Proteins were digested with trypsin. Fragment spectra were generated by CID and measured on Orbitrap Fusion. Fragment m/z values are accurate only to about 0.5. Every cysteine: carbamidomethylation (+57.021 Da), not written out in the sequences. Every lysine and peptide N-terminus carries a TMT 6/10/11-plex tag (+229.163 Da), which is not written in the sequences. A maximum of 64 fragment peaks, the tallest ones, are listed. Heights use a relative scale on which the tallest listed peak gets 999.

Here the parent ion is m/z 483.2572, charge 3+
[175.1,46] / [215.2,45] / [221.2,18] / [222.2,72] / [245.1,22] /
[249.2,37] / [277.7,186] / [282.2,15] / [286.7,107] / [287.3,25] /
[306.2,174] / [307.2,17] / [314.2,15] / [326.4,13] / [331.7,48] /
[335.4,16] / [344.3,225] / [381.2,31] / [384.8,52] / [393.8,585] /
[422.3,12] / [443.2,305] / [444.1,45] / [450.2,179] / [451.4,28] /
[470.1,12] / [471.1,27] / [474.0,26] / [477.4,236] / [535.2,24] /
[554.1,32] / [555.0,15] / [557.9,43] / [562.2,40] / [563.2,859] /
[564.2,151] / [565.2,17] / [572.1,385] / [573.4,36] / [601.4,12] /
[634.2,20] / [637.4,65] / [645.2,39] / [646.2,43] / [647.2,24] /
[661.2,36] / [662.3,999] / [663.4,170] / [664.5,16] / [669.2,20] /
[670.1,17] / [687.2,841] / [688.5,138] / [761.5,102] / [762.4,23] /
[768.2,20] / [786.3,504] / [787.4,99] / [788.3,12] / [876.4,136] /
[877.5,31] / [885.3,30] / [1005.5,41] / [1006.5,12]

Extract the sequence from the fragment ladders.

Charge 3+ and m/z 483.2572 put the neutral mass of the precursor at 1446.750 Da.

y series from the C-terminal end, starting value H2O + H+ (19.018):
y1 175.1: +156.1 = R
y2 306.2: +131.1 = M
y3 443.2: +137.0 = H
y5 687.2: +244.0 = tentatively D + E, or F + P, or L/I + M, or M(+15.99) + P, order unknown
y6 786.3: +99.1 = V
y7 885.3: +99.0 = V
From the end of the y ladder to the whole peptide (MH+): 562.5 = tentatively F + W, or M(+15.99) + W, after taking off the terminal +229.16, order unknown

b ions read from the N-terminal end; the starting point is a proton (1.007):
b1 287.3: +286.3 = G with the terminal +229.16
b2 450.2: +162.9 = Y
b3 563.2: +113.0 = L/I
b4 662.3: +99.1 = V
b5 761.5: +99.2 = V
b6 876.4: +114.9 = D
b7 1005.5: +129.1 = E
The last b ion falls 424.2 short of MH+ minus water, which corresponds to an open gap

Matched peptide: GYLVVDEHMR. Calculated mass: 1446.749 Da. Caveat: nothing in these steps tells L from I.

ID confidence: very high, 99%
Labelled peaks: [(662.3, "b4"), (563.2, "b3"), (687.2, "y5"), (393.8, "y6^2+"), (786.3, "y6"), (572.1, "y4 or b8^2+"), (443.2, "y3"), (477.4, "p-H2O^3+"), (344.3, "y5^2+"), (450.2, "b2"), (306.2, "y2"), (663.4, "b4 M+1"), (564.2, "b3 M+1"), (876.4, "b6"), (286.7, "y4^2+"), (761.5, "b5"), (787.4, "y6 M+1"), (222.2, "y3^2+"), (637.4, "b9^2+"), (175.1, "y1"), (444.1, "y3 M+1"), (1005.5, "b7"), (877.5, "b6 M+1"), (381.2, "b5^2+"), (885.3, "y7"), (451.4, "b2 M+1"), (287.3, "b1"), (535.2, "a3"), (762.4, "b5 M+1"), (1006.5, "b7 M+1")]